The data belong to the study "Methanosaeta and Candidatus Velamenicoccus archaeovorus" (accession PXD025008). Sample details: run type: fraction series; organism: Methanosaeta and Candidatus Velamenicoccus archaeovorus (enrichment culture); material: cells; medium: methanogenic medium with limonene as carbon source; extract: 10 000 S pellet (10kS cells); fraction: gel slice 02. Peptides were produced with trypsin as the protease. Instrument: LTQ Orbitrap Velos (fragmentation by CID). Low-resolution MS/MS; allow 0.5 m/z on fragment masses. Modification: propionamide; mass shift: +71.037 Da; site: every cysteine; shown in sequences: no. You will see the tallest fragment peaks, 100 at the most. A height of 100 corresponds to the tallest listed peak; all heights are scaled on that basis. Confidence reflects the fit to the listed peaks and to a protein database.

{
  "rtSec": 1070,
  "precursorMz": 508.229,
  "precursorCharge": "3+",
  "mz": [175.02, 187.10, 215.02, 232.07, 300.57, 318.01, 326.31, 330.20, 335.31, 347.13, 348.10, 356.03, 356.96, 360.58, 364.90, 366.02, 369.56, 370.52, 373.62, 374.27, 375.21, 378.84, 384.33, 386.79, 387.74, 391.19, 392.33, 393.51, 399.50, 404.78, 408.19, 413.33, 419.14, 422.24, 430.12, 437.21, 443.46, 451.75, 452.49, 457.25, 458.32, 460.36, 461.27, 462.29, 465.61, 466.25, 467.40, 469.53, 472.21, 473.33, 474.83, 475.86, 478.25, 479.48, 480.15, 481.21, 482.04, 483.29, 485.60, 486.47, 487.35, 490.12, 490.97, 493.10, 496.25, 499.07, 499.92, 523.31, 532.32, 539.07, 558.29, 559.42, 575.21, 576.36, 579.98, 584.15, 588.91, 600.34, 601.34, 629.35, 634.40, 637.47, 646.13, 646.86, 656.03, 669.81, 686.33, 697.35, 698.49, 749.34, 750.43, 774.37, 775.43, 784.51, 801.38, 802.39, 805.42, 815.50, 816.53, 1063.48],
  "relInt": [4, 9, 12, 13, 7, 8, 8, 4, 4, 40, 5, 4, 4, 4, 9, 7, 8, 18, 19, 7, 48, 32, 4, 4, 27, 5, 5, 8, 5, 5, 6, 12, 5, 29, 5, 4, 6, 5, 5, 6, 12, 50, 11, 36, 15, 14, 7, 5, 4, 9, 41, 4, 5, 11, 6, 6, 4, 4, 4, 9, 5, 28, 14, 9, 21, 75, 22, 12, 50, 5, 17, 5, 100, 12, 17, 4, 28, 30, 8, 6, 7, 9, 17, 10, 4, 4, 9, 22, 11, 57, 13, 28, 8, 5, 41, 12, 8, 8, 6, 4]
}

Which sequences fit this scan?
- VRQDTCCDIDGR (99%)

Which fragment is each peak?
175.02 y(1) | 232.07 y(2) | 347.13 y(3) | 460.36 y(4) | 575.21 y(5) | 749.34 y(6) | 375.21 y(6)^2 | 462.29 y(7)^2 | 634.40 y(10)^2 | 384.33 b(3) | 499.07 b(4) | 600.34 b(5) | 774.37 b(6) | 387.74 b(6)^2 | 474.83 b(7)^2 | 1063.48 b(8) | 532.32 b(8)^2 | 588.91 b(9)^2 | 330.20 y(3)-NH3 | 558.29 y(5)-NH3 | 378.84 b(6)-H2O^2 | 523.31 b(8)-H2O^2 | 579.98 b(9)-H2O^2 | 637.47 b(10)-H2O^2 | 461.27 y(4) isotope | 499.92 b(4) isotope | 559.42 y(5)-NH3 isotope | 576.36 y(5) isotope | 601.34 b(5) isotope | 750.43 y(6) isotope | 775.43 b(6) isotope

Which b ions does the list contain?
b3, b4, b5, b6, b7, b8 and b9.

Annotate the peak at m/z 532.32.
m/z 532.32 is b(8)^2: the first 8 residues (VRQDTCCD), charge 2+.

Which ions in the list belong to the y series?
y1, y2, y3, y4, y5, y6, y7 and y10.

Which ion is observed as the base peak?
It is y(5) at m/z 575.21: the last 5 residues (DIDGR), charge 1+.